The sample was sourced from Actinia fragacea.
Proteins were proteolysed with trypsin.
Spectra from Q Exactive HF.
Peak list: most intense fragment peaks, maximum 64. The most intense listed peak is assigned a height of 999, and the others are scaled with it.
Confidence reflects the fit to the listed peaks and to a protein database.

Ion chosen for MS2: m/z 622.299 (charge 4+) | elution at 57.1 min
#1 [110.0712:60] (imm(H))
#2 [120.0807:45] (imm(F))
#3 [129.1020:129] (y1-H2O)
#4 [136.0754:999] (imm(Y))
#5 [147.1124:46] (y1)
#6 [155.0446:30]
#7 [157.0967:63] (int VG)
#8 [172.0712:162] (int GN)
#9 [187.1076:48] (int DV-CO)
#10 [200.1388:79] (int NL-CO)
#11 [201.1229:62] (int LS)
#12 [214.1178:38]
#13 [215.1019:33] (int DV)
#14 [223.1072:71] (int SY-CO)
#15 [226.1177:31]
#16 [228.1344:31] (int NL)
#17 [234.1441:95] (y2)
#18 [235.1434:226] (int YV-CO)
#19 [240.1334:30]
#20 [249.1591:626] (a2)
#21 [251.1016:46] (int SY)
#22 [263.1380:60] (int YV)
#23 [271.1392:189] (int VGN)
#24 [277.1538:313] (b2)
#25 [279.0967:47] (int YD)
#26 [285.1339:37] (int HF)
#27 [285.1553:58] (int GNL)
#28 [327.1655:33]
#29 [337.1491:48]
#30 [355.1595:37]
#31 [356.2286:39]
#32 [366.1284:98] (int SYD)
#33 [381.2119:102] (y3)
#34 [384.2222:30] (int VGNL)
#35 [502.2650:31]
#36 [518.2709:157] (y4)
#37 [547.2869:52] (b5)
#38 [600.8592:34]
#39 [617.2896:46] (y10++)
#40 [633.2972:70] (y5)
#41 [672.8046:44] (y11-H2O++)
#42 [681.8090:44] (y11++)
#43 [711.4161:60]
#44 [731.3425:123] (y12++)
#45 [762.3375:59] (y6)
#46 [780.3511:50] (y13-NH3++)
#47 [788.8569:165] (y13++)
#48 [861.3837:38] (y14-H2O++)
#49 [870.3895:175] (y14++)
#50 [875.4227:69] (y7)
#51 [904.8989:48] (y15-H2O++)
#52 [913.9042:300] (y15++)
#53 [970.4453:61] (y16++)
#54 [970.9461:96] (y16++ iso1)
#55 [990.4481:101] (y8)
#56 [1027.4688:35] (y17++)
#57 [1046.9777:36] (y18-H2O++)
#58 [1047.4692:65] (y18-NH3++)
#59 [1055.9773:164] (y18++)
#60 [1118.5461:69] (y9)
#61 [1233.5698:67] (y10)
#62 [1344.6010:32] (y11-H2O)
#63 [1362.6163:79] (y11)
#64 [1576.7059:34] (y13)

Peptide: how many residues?
21 residues long.

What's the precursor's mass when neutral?
Result 2485.167 Da; calc: (m/z − 1.00728) × 4.

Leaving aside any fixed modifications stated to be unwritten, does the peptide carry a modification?
Negative.

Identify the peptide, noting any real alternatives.
* IYVGNLSYDVEDKDLEDHFSK	high, 99%

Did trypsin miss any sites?
1, on the C-terminal side of K13.

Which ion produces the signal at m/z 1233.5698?
What appears at m/z 1233.5698 is y10, namely the last 10 residues (DKDLEDHFSK), charge 1+.

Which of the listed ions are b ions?
b2 and b5.